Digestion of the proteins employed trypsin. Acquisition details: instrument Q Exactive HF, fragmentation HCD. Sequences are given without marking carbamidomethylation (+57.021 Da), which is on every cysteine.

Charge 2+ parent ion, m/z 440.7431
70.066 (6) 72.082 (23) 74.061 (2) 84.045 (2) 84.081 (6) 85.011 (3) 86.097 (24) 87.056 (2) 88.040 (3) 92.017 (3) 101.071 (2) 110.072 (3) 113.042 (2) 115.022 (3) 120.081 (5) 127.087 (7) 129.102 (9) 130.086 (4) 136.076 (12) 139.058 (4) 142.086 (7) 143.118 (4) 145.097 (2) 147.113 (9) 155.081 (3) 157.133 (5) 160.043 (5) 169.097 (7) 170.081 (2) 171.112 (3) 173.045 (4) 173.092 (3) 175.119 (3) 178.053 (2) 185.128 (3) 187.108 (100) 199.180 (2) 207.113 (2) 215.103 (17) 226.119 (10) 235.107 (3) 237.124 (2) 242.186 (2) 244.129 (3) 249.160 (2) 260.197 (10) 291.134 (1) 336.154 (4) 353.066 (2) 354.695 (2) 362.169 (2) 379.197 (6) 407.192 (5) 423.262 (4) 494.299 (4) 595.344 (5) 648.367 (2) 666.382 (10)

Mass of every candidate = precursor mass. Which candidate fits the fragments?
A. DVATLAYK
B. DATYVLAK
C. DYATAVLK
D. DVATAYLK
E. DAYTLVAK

D
The matched b and y ions number 5 for A, 1 for B, 2 for C, 7 for D and 1 for E.

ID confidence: 99%
Peak assignments:
ion	m/z
y1	147.113
y2	260.197
y3	423.262
y4	494.299
y5	595.344
y6	666.382
b2	215.103
y1-H2O	129.102
y1-NH3	130.086
y2-H2O	242.186
y6-H2O	648.367
a1	88.040
a2	187.108
int. VA-CO	143.118
int. AT-CO	145.097
int. AT-H2O	155.081
int. VA	171.112
int. AT	173.092
int. AY-CO	207.113
int. ATA-H2O	226.119
int. AY	235.107
int. ATA	244.129
int. TAY	336.154
int. ATAY	407.192
imm(V)	72.082
imm(T)	74.061
imm(K-NH3)	84.081
imm(L/I)	86.097
imm(Y)	136.076